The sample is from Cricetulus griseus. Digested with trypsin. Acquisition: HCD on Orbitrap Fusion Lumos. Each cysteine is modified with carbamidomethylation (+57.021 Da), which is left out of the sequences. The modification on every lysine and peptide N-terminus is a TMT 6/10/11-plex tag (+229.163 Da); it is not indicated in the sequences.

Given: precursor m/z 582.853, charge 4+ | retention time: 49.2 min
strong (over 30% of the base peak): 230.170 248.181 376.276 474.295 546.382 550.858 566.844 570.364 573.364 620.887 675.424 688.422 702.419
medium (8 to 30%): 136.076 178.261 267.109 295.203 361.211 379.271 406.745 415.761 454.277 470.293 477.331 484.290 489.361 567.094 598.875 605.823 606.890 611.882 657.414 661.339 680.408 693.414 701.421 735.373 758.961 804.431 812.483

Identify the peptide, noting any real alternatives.
AVKPVGETYIHEGLK (confidence 0.99)

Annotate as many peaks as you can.
immonium Y 136.076
tag ion 230.170
int. HE 267.109
y1 376.276
b3(2+) 379.271
y5(2+) 406.745
y6-18(2+) 454.277
b5(2+) 477.331
y2 489.361
y3 546.382
b7(2+) 570.364
b8-18(2+) 611.882
b8(2+) 620.887
y4-18 657.414
y4 675.424
b9-18(2+) 693.414
b9(2+) 702.419
b10(2+) 758.961
y5 812.483

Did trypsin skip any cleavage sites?
None.

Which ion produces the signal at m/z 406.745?
The peak at m/z 406.745 is y5(2+): the last 5 residues (HEGLK), charge 2+.

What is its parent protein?
Anthrax toxin receptor (Antxr2, A0A061IJ36), residues 111 to 125; the same sequence is also encoded elsewhere (other genes: 2).

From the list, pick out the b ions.
b3, b5, b7, b8, b9 and b10.